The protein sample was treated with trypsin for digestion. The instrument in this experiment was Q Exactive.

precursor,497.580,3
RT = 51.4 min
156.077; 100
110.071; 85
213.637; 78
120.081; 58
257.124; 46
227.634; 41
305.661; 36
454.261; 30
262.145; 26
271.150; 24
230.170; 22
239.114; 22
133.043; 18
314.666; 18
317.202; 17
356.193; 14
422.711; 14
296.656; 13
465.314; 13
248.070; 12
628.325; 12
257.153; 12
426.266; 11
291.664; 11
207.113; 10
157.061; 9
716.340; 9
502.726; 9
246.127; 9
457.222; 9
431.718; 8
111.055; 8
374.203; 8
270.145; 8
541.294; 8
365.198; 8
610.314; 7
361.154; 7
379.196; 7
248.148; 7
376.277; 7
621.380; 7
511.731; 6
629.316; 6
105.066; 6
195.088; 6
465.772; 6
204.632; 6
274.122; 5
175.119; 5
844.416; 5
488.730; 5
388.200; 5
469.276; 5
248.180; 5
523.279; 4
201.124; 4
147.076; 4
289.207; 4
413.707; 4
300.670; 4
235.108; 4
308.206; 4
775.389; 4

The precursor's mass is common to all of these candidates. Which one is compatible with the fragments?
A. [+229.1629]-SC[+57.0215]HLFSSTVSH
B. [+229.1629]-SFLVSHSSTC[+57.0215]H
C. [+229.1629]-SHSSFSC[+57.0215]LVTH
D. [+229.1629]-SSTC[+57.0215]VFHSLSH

Answer: C

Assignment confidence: 0.99
Fragment matches: {"156.08": "y1", "257.12": "y2", "356.19": "y3", "469.28": "y4", "716.34": "y6", "317.20": "b1", "454.26": "b2", "227.63": "b2²⁺", "541.29": "b3", "271.15": "b3²⁺", "628.33": "b4", "314.67": "b4²⁺", "775.39": "b5", "388.20": "b5²⁺", "431.72": "b6²⁺", "511.73": "b7²⁺", "239.11": "y2-H2O", "523.28": "b3-H2O", "262.15": "b3-H2O²⁺", "610.31": "b4-H2O", "305.66": "b4-H2O²⁺", "379.20": "b5-H2O²⁺", "844.42": "b6-H2O", "422.71": "b6-H2O²⁺", "502.73": "b7-H2O²⁺", "289.21": "a1", "426.27": "a2", "201.12": "int. VT", "207.11": "int. SF-CO", "235.11": "int. SF", "246.13": "int. C[+57.0215]L-CO", "248.07": "int. SC[+57.0215]", "274.12": "int. C[+57.0215]L", "361.15": "int. SC[+57.0215]L", "110.07": "Imm-H", "120.08": "Imm-F", "133.04": "Imm-C(cam)", "230.17": "intact tag"}